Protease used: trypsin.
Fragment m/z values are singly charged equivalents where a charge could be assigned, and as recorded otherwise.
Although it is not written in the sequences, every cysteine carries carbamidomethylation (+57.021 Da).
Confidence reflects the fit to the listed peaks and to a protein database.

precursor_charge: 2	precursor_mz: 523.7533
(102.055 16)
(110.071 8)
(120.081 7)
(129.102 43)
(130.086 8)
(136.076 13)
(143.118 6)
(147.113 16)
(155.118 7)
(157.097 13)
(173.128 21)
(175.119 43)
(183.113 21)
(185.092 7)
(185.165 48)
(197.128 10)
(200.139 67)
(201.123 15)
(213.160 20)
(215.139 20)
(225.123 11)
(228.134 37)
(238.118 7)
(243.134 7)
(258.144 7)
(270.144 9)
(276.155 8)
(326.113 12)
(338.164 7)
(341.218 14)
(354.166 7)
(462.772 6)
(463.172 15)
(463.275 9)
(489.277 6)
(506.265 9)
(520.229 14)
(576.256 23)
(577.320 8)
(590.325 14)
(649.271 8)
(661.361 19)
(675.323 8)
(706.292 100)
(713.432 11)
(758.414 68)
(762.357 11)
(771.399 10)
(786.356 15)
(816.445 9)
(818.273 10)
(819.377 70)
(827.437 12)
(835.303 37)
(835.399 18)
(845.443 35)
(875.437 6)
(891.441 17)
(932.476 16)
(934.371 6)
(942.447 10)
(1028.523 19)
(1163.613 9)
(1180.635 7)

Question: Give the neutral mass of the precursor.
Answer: 1045.492 Da, which is the difference m/z − 1.00728 multiplied by 2.

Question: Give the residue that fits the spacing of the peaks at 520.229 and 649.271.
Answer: A residue mass of 129.043, that of glutamate (E), matches the observed gap of 129.042.

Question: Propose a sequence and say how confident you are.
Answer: NLIGEANCR
Estimated confidence: highly likely
Next best: -

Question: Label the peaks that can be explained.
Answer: y1 = 175.119 | y4 = 520.229 | y5 = 649.271 | y6 = 706.292 | y7 = 819.377 | b2 = 228.134 | b3 = 341.218 | a2 = 200.139 | immonium E = 102.055

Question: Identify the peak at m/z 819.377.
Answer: The annotation at m/z 819.377 is y7, which stands for the last 7 residues (IGEANCR), charge 1+.

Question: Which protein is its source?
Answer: Transcription elongation factor 1 homolog (LOC104229282, A0A1U7WZZ7, Nicotiana sylvestris), residues 42 to 50.